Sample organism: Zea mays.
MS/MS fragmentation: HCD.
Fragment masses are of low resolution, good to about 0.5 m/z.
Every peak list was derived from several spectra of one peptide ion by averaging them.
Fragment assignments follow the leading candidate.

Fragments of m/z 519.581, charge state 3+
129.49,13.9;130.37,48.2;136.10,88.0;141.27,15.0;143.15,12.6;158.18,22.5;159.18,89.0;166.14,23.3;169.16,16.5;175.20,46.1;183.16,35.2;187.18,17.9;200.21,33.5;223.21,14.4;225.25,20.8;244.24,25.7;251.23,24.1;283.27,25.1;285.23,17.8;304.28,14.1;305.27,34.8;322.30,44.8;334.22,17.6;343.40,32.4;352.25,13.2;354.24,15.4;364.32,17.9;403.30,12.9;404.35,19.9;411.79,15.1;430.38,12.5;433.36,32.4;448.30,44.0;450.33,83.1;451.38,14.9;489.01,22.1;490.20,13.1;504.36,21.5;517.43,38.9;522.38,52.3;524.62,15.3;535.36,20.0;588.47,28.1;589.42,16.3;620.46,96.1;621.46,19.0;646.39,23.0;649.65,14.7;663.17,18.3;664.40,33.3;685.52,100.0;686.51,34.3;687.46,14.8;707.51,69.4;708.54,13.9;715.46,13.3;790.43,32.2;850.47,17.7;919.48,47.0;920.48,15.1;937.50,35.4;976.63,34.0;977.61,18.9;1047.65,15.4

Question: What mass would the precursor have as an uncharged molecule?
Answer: The value is 1555.721 Da, the product of (m/z − 1.00728) and 3.

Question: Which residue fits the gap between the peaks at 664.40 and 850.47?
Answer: The separation is 186.07, consistent with tryptophan (W) at residue mass 186.08.

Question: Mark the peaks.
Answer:
y(1) +R	175.20
y(2) +F	322.30
y(3) +Q	450.33
y(5) +VA	620.46
y(6) +S	707.51
y(6)++	354.24
b(3) +YFH	448.30
b(4) +S	535.36
b(5) +E	664.40
b(6) +W	850.47
b(7) +S	937.50
y(1)-NH3	158.18
y(2)-H2O	304.28
y(4)-NH3	504.36
b(3)-H2O	430.38
b(5)-H2O	646.39
a(2)	283.27
immonium Y	136.10
immonium W	159.18
y(3) 13C	451.38
y(5) 13C	621.46
y(6) 13C	708.54

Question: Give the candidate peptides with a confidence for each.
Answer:
1. YFHSEWSVAQFR (almost certain, 99%)

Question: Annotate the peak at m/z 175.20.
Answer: Identity of m/z 175.20: y(1) - the last residue (R), charge 1+.

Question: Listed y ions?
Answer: y1, y2, y3, y5 and y6.

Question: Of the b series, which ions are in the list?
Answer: b3, b4, b5, b6 and b7.